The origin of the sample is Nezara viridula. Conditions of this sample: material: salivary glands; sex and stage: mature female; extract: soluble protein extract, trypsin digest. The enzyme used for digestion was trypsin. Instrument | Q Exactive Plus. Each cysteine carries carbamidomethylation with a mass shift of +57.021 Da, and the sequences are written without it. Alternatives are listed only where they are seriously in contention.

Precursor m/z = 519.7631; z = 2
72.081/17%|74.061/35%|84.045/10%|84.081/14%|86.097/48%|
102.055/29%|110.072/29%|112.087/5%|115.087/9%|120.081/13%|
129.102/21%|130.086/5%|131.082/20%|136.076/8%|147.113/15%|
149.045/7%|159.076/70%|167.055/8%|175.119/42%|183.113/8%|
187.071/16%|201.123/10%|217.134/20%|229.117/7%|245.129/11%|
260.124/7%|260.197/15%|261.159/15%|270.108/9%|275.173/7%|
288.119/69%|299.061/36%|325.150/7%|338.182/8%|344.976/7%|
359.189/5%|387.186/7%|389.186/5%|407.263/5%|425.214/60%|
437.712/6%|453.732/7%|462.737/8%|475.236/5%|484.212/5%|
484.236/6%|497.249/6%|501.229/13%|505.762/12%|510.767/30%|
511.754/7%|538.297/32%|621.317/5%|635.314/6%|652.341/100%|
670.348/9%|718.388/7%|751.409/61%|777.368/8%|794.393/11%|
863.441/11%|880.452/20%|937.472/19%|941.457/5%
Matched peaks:
175.119 y(1) +R
338.182 y(2) +Y
425.214 y(3) +S
538.297 y(4) +I
652.341 y(5) +N
751.409 y(6) +V
880.452 y(7) +E
937.472 y(8) +G
159.076 b(2) +TG
288.119 b(3) +E
387.186 b(4) +V
501.229 b(5) +N
635.314 y(5)-17
270.108 b(3)-18
74.061 a(1)
131.082 a(2)
260.124 a(3)
359.189 a(4)
183.113 internal IS-18
187.071 internal GE
201.123 internal IS
229.117 internal EV
72.081 immonium V
84.045 immonium E-18
86.097 immonium L/I
102.055 immonium E
112.087 immonium R-17
136.076 immonium Y
Call: TGEVNISYR - near certain
Modified residues: none
Bond coverage: 8 of 8
Order not fixed by the main ion series: none